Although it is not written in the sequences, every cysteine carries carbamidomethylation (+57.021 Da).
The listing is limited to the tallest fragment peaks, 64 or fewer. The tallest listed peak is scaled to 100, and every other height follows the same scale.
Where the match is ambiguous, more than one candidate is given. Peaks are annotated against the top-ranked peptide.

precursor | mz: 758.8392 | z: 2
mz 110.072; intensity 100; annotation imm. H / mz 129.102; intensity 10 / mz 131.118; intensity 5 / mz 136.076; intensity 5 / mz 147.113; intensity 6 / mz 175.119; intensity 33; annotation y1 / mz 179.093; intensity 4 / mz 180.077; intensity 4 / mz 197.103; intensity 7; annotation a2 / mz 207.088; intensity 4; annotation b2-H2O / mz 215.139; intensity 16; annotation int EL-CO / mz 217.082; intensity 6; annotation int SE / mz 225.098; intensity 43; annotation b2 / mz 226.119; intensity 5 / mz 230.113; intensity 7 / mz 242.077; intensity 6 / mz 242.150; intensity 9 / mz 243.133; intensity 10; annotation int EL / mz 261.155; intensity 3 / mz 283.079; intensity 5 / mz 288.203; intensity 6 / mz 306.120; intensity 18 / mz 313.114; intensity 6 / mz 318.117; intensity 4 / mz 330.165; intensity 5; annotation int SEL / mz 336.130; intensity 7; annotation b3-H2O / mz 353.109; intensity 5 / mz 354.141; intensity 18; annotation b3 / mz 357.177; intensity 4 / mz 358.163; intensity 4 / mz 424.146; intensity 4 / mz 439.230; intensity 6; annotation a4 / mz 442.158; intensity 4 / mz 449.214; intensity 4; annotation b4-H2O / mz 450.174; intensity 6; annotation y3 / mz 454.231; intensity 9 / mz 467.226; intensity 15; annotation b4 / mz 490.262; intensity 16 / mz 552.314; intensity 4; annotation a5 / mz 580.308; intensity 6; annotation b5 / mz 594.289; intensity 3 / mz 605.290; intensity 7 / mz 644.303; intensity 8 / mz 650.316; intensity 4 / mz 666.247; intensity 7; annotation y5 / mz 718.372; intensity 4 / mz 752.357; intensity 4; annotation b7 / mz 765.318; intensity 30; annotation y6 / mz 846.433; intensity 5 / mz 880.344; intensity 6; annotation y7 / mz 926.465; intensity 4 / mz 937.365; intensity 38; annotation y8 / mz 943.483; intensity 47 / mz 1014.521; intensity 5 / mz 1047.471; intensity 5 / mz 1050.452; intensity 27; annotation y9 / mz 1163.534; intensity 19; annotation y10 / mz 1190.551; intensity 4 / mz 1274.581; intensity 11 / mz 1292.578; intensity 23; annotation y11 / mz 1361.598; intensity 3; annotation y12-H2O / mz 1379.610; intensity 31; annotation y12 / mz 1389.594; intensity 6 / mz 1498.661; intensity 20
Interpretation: HSELLGDVSECDR 99%
Modified residues: only the fixed ones
Chemical formula: C60H97N19O25S
Calculated mass: 1515.6624 Da
Explained intensity: 63%
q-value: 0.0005
Source protein: BAG family molecular chaperone regulator 2 (LOC118265917, A0A2H1VHS7)
Protein positions: 73-85
Organism: Spodoptera frugiperda
Observed mass: 1515.664 Da
Stretches of unproven order: S9-E10, C11-D12

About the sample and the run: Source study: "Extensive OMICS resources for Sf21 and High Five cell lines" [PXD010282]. Species listed for the study: Spodoptera frugiperda and Trichoplusia ni. Conditions of this sample: strain: Sf21; material: cells; extract: tryptic peptides, high pH reversed-phase prefractionated; method: MaxQuant Andromeda peak list, HCD FTMS. Peptides were produced with trypsin as the protease. Multiply charged fragments may be listed at their singly charged m/z, since the data were charge-deconvoluted.